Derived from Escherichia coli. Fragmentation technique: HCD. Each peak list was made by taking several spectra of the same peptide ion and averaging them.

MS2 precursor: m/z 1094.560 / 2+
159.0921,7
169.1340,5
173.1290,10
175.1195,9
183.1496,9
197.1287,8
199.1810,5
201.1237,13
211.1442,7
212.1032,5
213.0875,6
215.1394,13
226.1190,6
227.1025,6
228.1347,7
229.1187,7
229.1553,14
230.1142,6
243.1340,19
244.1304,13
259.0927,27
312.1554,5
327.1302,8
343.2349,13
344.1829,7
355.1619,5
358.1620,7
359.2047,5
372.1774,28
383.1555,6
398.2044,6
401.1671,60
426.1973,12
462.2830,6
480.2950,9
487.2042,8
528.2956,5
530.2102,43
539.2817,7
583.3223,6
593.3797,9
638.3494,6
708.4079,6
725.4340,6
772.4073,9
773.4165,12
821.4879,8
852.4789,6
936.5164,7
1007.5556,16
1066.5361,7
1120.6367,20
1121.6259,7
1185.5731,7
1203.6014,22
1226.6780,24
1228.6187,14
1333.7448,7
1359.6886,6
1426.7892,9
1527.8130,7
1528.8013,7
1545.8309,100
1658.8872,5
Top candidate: (+43.01)-DLEEIPDNVIADLDIHPVK (very strong)
Modifications: carbamylation on the N-terminus
Molecular formula: C96H154N24O34
Intensity explained: 70%
Bonds covered: 12 of 18
Source protein: Lon protease (lon, P0A9M0)
Order not fixed by the main ion series: D1-E3, P6-D7, N8-V9, P17-K19
Ion assignments: int PV-CO (169.1340); int IP-CO (183.1496); int PV (197.1287); int DL-CO (201.1237); int IP (211.1442); int PD (213.0875); int LE-CO (215.1394); int DL (229.1187); y2-NH3 (229.1553); int LE (243.1340); a2 (244.1304); int EE (259.0927); int PDN (327.1302); y3 (343.2349); int LEE (372.1774); b3-H2O (383.1555); b3 (401.1671); int PDNV (426.1973); y4-H2O (462.2830); y4 (480.2950); b4 (530.2102); int PDNVI (539.2817); y5 (593.3797); y6 (708.4079); y14++ (773.4165); y7 (821.4879); y8 (936.5164); y9 (1007.5556); y10 (1120.6367); y10 iso1 (1121.6259); y12 (1333.7448); y14-H2O (1527.8130); y14-NH3 (1528.8013); y14 (1545.8309)